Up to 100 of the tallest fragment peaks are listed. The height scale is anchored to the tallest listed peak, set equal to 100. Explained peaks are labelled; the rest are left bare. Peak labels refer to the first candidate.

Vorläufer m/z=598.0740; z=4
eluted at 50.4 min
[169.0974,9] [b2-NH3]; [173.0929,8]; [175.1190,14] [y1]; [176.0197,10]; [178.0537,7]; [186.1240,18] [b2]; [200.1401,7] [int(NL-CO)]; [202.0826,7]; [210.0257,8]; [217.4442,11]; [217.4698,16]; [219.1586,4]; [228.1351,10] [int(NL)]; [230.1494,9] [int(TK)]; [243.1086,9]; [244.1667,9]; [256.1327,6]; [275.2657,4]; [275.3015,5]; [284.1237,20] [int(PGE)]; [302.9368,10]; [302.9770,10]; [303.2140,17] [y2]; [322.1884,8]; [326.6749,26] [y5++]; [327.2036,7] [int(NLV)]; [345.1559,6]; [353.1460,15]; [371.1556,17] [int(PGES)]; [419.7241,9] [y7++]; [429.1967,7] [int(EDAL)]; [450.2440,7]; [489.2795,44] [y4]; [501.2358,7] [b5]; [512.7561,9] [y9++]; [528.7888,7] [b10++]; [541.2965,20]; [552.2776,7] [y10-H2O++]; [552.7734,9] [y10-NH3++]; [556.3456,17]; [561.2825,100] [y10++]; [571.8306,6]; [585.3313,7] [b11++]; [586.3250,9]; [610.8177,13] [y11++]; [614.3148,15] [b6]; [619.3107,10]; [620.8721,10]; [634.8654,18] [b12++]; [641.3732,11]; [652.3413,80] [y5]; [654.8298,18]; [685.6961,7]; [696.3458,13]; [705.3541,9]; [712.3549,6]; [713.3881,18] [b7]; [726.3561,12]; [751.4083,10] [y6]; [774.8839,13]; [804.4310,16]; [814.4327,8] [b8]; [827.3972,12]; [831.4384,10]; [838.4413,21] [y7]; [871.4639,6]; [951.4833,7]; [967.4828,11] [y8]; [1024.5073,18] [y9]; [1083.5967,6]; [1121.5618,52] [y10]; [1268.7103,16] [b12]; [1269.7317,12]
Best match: GKEDALVTKNLVPGESVYGEKR - 99%
Modifications: none
Elemental formula: C104H173N29O35
Calculated monoisotopic mass: 2388.2649 Da
Explained intensity: 62%
Bond coverage: 16 of 21
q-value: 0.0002
From protein: rRNA 2'-O-methyltransferase fibrillarin (FBL, P22087)
Taxon: Homo sapiens
Precursor neutral mass: 2388.267 Da
Order taken from the database: G1-K2, E3-A5, K9-N10, G19-E20

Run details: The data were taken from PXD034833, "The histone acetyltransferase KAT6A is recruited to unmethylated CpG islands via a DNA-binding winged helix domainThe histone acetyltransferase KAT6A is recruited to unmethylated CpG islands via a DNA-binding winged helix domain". The sample material stems from Homo sapiens. Sample conditions: strain: HEK293; material: cells; extract: FLAG immunoprecipitation. Digestion was done with trypsin. How were the spectra acquired? On Q Exactive HF, using HCD.